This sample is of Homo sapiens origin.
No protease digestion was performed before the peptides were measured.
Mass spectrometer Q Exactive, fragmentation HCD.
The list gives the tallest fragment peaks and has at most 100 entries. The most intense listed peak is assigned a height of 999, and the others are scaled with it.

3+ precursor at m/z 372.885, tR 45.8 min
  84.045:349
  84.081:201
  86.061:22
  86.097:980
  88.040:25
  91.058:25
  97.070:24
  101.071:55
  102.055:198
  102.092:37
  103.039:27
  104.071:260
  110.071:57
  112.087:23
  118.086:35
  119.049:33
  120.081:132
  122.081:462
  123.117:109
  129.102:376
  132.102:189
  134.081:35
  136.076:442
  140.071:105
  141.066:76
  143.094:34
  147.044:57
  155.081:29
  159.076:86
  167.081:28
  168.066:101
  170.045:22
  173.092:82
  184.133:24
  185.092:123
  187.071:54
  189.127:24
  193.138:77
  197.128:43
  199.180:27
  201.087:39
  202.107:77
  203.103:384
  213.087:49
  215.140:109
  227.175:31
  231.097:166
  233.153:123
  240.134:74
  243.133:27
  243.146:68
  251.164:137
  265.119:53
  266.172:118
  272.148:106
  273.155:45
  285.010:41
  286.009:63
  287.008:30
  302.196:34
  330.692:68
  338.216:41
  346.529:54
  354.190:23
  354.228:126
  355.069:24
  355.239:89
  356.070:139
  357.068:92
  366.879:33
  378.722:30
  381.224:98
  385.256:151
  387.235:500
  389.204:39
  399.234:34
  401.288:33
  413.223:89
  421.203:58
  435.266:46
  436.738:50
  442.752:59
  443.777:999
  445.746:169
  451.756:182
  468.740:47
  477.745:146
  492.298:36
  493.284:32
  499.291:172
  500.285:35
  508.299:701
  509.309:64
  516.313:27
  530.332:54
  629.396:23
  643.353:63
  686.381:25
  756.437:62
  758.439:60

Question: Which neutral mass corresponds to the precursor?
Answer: Take the m/z, subtract 1.00728, multiply what remains by 3, and you get 1115.633 Da.

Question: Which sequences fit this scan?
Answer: TEILERRSL (almost certain, 99%)

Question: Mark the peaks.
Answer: Imm-E-18 = 84.045, Imm-L/I = 86.097, Imm-E = 102.055, Imm-R-17 = 112.087, y1 = 132.102, a2 = 203.103, b2-18 = 213.087, b2 = 231.097, y4(2+) = 266.172, y5(2+) = 330.692, precursor-18(3+) = 366.879, y6-17(2+) = 378.722, int. LER-18 = 381.224, y6(2+) = 387.235, int. LER = 399.234, y7-17(2+) = 435.266, y7(2+) = 443.777, y8-18(2+) = 499.291, y8(2+) = 508.299, y5-17 = 643.353, y6-17 = 756.437

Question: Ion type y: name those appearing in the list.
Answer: y1, y4, y5, y6, y7 and y8.

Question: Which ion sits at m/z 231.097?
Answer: The peak at m/z 231.097 belongs to b2, i.e. the first 2 residues (TE), charge 1+.

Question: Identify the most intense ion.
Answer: The annotation at m/z 443.777 is y7(2+), which stands for the last 7 residues (ILERRSL), charge 2+.